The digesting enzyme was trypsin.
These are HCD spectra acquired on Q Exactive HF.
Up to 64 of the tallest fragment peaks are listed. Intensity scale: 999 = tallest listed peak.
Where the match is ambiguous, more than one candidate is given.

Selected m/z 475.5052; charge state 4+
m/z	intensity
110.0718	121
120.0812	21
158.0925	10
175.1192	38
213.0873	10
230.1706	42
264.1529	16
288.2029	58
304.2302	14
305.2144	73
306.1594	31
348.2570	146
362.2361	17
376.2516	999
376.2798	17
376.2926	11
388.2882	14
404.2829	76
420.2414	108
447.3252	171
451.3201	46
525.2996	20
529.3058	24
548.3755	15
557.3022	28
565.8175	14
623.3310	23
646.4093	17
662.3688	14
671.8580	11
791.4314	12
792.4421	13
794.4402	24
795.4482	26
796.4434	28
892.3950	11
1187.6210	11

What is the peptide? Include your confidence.
[TMTpro]-DHPDNFRFDK[TMTpro], 99%

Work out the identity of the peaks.
110.0718 -> imm. H; 420.2414 -> b1; 305.2144 -> cleaved tag; 451.3201 -> y1; 557.3022 -> b2; 529.3058 -> a2; 623.3310 -> y7²⁺; 120.0812 -> imm. F; 565.8175 -> y6²⁺; 671.8580 -> y8²⁺

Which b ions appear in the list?
b1 and b2.

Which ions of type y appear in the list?
y1, y6, y7 and y8.